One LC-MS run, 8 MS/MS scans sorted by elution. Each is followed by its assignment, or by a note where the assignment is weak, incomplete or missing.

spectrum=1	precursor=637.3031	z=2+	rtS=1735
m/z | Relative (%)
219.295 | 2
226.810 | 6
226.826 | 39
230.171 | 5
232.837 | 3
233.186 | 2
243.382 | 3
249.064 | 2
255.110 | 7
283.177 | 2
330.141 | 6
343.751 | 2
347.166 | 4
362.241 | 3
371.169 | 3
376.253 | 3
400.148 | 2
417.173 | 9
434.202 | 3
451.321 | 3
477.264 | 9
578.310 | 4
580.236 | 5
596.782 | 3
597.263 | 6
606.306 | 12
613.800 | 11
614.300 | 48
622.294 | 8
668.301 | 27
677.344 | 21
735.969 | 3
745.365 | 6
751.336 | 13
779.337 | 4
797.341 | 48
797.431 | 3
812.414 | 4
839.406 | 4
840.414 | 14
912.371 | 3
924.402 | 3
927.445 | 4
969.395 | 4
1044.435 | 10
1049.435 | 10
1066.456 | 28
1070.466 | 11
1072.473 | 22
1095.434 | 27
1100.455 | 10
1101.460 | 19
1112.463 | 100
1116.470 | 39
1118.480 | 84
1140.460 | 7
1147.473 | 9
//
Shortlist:
#1 [TMTpro]-GDEAYSGS[Formyl]R (confidence 85%)
Cleavages seen: 6 of 8 | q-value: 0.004 | Measured neutral mass: 1272.592 Da | Order not fixed by the main ion series: G7-R9
Peak assignments: 330.141 (y(3)-NH3), 347.166 (y(3)), 362.241 (b(1)), 417.173 (y(4)-NH3), 434.202 (y(4)), 477.264 (b(2)), 578.310 (a(3)), 580.236 (y(5)-NH3), 597.263 (y(5)), 606.306 (b(3)), 668.301 (y(6)), 677.344 (b(4)), 779.337 (y(7)-H2O), 797.341 (y(7)), 812.414 (a(5)), 840.414 (b(5)), 912.371 (y(8)), 927.445 (b(6))

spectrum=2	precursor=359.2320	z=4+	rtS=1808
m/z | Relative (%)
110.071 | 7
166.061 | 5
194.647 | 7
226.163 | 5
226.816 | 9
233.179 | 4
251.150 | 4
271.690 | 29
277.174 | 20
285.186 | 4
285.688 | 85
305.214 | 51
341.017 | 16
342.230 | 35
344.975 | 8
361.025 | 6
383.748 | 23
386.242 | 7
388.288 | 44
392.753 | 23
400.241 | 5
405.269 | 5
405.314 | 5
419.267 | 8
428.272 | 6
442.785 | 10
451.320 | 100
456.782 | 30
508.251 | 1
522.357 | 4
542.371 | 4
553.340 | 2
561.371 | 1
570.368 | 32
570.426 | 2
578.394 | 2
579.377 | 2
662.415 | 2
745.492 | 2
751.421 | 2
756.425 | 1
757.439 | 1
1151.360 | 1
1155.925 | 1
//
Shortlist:
#1 K[TMTpro]HITAGAK[TMTpro] (confidence 60%)
#2 [TMTpro]-KHITAGAK[TMTpro] (confidence 30%)
The fragments leave the site open.
Measured neutral mass: 1432.899 Da
Peak assignments (best match): 110.071 (imm. H), 226.163 (y(1)++), 251.150 (int HI), 277.174 (b(2)-NH3++), 285.688 (b(2)++), 305.214 (cleaved tag), 342.230 (b(3)++), 383.748 (b(4)-H2O++), 392.753 (b(4)++), 405.314 (a(1)), 419.267 (b(5)-H2O++), 428.272 (b(5)++), 451.320 (y(1)), 456.782 (b(6)++), 522.357 (y(2)), 542.371 (a(2)), 553.340 (b(2)-NH3), 561.371 (y(3)-H2O), 570.368 (b(2)), 579.377 (y(3))

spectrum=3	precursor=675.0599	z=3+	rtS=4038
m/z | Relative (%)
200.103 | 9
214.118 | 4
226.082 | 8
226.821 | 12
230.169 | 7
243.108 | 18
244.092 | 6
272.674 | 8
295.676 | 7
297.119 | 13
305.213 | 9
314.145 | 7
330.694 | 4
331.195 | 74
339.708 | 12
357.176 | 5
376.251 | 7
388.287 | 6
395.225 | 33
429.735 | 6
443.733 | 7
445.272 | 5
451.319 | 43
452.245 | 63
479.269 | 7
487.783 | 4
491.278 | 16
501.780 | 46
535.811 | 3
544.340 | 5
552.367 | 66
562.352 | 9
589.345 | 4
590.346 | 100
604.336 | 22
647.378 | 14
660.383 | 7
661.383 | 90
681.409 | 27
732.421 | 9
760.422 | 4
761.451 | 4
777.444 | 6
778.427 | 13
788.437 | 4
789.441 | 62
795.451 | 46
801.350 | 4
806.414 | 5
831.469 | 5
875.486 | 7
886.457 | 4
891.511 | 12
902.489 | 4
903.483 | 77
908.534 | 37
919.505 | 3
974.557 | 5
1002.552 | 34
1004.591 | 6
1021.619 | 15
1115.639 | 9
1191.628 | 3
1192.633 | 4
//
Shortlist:
#1 [TMTpro]-AS[Formyl]VAQNVILNETK[TMTpro] (confidence 90%)
Cleavages seen: 12 of 12 | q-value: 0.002 | Organism: Bdellovibrio bacteriovorus | Measured neutral mass: 2022.158 Da | Order not fixed by the main ion series: none
Peak assignments: 200.103 (int AQ), 214.118 (int NV), 226.082 (int NE-H2O), 243.108 (int QN), 244.092 (int NE), 305.213 (cleaved tag), 314.145 (int AQN), 357.176 (int LNE), 376.251 (b(1)), 451.319 (y(1)), 491.278 (b(2)), 552.367 (y(2)), 562.352 (a(3)), 590.346 (b(3)), 661.383 (b(4)), 681.409 (y(3)), 761.451 (a(5)), 777.444 (y(4)-H2O), 778.427 (y(4)-NH3), 789.441 (b(5)), 795.451 (y(4)), 875.486 (a(6)), 886.457 (b(6)-NH3), 891.511 (y(5)-NH3), 903.483 (b(6)), 908.534 (y(5)), 974.557 (a(7)), 1002.552 (b(7)), 1004.591 (y(6)-NH3), 1021.619 (y(6)), 1115.639 (b(8))

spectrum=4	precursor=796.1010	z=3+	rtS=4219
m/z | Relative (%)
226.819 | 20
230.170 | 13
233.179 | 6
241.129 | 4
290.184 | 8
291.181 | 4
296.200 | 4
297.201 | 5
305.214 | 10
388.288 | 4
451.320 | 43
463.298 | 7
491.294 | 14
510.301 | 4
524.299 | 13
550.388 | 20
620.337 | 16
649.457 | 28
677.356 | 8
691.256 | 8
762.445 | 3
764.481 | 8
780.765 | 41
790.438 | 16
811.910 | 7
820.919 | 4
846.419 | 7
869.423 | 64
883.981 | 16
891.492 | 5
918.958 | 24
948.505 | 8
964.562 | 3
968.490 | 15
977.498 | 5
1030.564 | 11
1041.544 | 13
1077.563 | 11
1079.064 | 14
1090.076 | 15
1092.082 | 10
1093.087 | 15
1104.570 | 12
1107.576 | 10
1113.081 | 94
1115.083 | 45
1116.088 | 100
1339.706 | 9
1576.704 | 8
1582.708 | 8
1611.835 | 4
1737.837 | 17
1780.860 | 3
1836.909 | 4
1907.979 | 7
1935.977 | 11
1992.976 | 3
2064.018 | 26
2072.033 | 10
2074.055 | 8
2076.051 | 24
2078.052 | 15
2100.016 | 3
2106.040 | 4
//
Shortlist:
#1 [TMTpro]-WEGITRPYS[Formyl]AEDVVK[TMTpro] (confidence 85%)
Cleavages seen: 11 of 14 | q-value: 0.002 | Measured neutral mass: 2385.281 Da | Order not fixed by the main ion series: P7-S9, A10-E11
Peak assignments: 305.214 (cleaved tag), 451.320 (y(1)), 463.298 (a(1)), 491.294 (b(1)), 524.299 (b(6)++), 550.388 (y(2)), 620.337 (b(2)), 649.457 (y(3)), 677.356 (b(3)), 691.256 (int PYS[Formyl]AED), 762.445 (a(4)), 764.481 (y(4)), 790.438 (b(4)), 811.910 (b(11)++), 869.423 (b(12)++), 883.981 (y(13)++), 891.492 (b(5)), 918.958 (b(13)++), 948.505 (y(14)++), 964.562 (y(6)), 968.490 (b(14)++), 1030.564 (b(6)-NH3), 1339.706 (y(9)), 1737.837 (b(12)), 1836.909 (b(13)), 1907.979 (a(14)), 1935.977 (b(14))

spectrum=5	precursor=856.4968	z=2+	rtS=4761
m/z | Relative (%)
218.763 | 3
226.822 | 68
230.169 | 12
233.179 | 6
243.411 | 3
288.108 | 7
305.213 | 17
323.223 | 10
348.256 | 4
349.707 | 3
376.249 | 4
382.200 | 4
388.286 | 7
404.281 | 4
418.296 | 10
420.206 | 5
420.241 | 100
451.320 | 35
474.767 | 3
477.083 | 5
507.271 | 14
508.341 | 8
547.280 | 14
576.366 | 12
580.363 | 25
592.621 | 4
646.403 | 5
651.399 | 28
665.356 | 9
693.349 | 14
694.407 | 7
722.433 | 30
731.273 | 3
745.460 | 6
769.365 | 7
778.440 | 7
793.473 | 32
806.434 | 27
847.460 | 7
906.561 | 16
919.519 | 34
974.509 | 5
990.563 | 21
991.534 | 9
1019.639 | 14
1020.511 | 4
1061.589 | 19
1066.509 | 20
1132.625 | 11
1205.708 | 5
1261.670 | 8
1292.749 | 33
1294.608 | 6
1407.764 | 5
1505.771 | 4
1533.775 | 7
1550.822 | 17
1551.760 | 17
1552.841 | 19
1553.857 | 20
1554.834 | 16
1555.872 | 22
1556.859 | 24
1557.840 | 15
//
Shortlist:
#1 [TMTpro]-N[Deamidated]SWLLAAAEK[TMTpro] (confidence 99%)
Cleavages seen: 9 of 9 | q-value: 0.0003 | Organism: Bdellovibrio bacteriovorus | Measured neutral mass: 1710.979 Da | Order not fixed by the main ion series: none
Peak assignments: 305.213 (cleaved tag), 420.241 (b(1)), 451.320 (y(1)), 507.271 (b(2)), 580.363 (y(2)), 651.399 (y(3)), 665.356 (a(3)), 693.349 (b(3)), 722.433 (y(4)), 778.440 (a(4)), 793.473 (y(5)), 806.434 (b(4)), 906.561 (y(6)), 919.519 (b(5)), 990.563 (b(6)), 1019.639 (y(7)), 1061.589 (b(7)), 1132.625 (b(8)), 1205.708 (y(8)), 1261.670 (b(9)), 1292.749 (y(9))

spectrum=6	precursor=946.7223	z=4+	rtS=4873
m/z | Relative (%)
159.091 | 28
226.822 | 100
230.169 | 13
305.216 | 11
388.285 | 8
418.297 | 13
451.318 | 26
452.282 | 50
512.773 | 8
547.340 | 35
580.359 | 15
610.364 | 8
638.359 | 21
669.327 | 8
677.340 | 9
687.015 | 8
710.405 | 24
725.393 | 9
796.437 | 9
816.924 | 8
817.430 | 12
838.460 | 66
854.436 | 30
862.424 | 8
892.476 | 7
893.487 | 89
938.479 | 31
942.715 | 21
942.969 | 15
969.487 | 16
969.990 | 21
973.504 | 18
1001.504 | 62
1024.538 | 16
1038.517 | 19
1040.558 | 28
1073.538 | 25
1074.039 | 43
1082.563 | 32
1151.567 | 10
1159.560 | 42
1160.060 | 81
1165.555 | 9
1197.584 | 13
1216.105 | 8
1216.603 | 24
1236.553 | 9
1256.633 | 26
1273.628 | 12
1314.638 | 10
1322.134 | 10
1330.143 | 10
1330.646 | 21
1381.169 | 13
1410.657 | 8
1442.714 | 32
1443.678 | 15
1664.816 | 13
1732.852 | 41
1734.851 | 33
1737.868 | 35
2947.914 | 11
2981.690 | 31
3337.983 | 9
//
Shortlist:
#1 [TMTpro]-LEYQWTNNIGDAHTIGTRPDN[Deamidated]GMLSLGVSYR (confidence 90%)
Cleavages seen: 13 of 30 | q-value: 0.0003 | Measured neutral mass: 3782.860 Da | Order not fixed by the main ion series: G10-D11, A12-H13, T14-I15, G16-D20, G22-R31
Peak assignments: 159.091 (imm. W), 305.216 (cleaved tag), 418.297 (b(1)), 547.340 (b(2)), 710.405 (b(3)), 838.460 (b(4)), 862.424 (y(16)++), 969.487 (y(18)++), 969.990 (y(18)++ isotope), 1024.538 (b(5)), 1073.538 (y(20)++), 1074.039 (y(20)++ isotope), 1082.563 (y(10)), 1159.560 (y(22)++), 1160.060 (y(22)++ isotope), 1197.584 (y(11)), 1216.105 (y(23)++), 1330.143 (y(25)++), 1330.646 (y(25)++ isotope)

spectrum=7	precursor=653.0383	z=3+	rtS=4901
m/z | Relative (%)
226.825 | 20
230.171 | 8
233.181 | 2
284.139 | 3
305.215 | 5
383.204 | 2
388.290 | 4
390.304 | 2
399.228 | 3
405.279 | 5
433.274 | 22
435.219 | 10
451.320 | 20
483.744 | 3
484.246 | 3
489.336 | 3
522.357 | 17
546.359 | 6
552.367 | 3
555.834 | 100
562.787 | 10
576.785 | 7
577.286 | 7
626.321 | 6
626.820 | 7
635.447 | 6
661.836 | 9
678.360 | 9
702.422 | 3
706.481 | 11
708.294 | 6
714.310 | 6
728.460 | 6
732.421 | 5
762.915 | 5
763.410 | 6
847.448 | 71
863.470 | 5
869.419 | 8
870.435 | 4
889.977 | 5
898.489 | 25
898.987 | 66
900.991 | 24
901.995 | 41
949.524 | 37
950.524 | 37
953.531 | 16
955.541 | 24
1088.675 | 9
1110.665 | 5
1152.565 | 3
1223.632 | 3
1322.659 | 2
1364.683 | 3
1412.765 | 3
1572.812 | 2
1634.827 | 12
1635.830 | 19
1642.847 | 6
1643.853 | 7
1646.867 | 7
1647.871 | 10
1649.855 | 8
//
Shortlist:
#1 [TMTpro]-QLGEDPWVAIAK[TMTpro] with a sodium ion in place of a proton (+21.982 Da); the site is not settled (confidence 40%)
Measured neutral mass: 1956.093 Da
Peak assignments: 305.215 (cleaved tag), 405.279 (a(1)), 433.274 (b(1)), 451.320 (y(1)), 522.357 (y(2)), 546.359 (b(2)), 635.447 (y(3)), 706.481 (y(4)), 732.421 (b(4)), 762.915 (y(11)++), 763.410 (y(11)++ isotope), 869.419 (b(5)), 1088.675 (y(7)), 1152.565 (b(7)), 1322.659 (b(9))

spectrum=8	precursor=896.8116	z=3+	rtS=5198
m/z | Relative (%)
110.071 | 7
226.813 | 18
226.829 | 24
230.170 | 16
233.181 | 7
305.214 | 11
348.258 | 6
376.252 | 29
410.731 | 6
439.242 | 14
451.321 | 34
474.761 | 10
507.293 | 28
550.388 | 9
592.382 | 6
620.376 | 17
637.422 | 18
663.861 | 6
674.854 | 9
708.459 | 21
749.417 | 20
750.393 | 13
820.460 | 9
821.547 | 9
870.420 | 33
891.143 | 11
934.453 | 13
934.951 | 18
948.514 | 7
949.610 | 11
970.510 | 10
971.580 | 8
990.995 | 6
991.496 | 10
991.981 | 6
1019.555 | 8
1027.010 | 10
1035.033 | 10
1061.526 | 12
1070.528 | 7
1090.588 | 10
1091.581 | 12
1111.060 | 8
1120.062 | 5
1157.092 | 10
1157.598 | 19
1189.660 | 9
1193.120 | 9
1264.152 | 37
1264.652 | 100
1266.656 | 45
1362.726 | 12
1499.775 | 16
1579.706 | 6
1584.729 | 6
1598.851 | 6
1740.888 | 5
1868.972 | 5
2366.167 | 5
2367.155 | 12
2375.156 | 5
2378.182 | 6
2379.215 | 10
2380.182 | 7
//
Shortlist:
#1 [TMTpro]-AMIEAGAAAVHFEDQLASVK[TMTpro] plus a sodium ion in place of a proton (+21.982 Da), site not determined (confidence 90%)
Measured neutral mass: 2687.413 Da
Peak assignments: 110.071 (imm. H), 305.214 (cleaved tag), 348.258 (a(1)), 376.252 (b(1)), 451.321 (y(1)), 507.293 (b(2)), 550.388 (y(2)), 592.382 (a(3)), 620.376 (b(3)), 637.422 (y(3)), 663.861 (b(11)++), 708.459 (y(4)), 749.417 (b(4)), 750.393 (y(10)++), 820.460 (b(5)), 821.547 (y(5)), 870.420 (b(14)++), 891.143 (prec-NH3+++), 934.453 (b(15)++), 934.951 (b(15)++ isotope), 948.514 (b(7)), 949.610 (y(6)), 970.510 (y(16)++), 990.995 (b(16)++), 991.496 (b(16)++ isotope), 1019.555 (b(8)), 1035.033 (y(17)++), 1061.526 (b(18)-NH3++), 1090.588 (b(9)), 1091.581 (y(18)++), 1111.060 (b(19)-NH3++), 1157.092 (y(19)++), 1157.598 (y(19)++ isotope), 1189.660 (b(10)), 1362.726 (y(9)), 1499.775 (y(10)), 1598.851 (y(11)), 1868.972 (y(15))

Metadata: The proteins were cleaved with trypsin. Data were collected on Orbitrap Fusion Lumos.